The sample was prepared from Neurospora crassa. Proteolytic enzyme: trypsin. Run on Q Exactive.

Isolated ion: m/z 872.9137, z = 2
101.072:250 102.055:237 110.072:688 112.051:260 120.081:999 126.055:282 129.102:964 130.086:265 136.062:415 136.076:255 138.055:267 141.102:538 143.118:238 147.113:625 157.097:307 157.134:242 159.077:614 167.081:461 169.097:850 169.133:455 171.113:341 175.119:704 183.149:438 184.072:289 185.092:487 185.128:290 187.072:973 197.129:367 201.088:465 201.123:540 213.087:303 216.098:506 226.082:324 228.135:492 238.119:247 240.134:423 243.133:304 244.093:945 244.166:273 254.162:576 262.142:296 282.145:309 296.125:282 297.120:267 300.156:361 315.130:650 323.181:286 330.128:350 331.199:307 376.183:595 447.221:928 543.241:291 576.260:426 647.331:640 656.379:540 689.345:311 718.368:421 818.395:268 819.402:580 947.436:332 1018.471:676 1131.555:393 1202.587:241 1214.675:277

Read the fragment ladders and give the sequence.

Charge 2+ and m/z 872.9137 put the neutral mass of the precursor at 1743.813 Da.

y series, C-terminal end first, starting from the mass of water plus a proton (19.018):
y1 147.113: +128.095 = K
y2 262.142: +115.029 = D
y3 376.183: +114.041 = N
y4 447.221: +71.038 = A
y5 576.260: +129.039 = E
y6 689.345: +113.085 = L/I
y7 818.395: +129.050 = E
y8 947.436: +129.041 = E
y9 1018.471: +71.035 = A
y10 1131.555: +113.084 = L/I
y11 1202.587: +71.032 = A
Difference between MH+ and the last y ion: 542.23 = unidentified residues

Series: b; read from: N-terminus; start: a proton (1.007):
b 187.072: +186.065 = possibly W, or A + D, or E + G
b 300.156: +113.084 = L/I
b 543.241: +243.085 = possibly D + Q, or E + N, or G + W

Putting the steps together: {186.065}L{243.085}ALAEELEANDK. This is not a full sequence. L stands for leucine or isoleucine, which have the same mass.

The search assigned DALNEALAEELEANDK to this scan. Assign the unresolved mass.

DA weighs 186.064, for the gap of 186.065.
NE weighs 243.086, for the gap of 243.085.
The peptide's calculated mass is 1743.816 Da.

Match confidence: 0.99
Identified fragments: 102.055: E immonium, 129.102: y(1)-H2O, 130.086: y(1)-NH3, 147.113: y(1), 159.077: a(2), 187.072: b(2), 262.142: y(2), 282.145: b(3)-H2O, 297.120: int(NEA-H2O), 300.156: b(3), 315.130: int(NEA), 330.128: int(AEE), 376.183: y(3), 447.221: y(4), 543.241: b(5), 576.260: y(5), 689.345: y(6), 818.395: y(7), 947.436: y(8), 1018.471: y(9), 1131.555: y(10), 1202.587: y(11)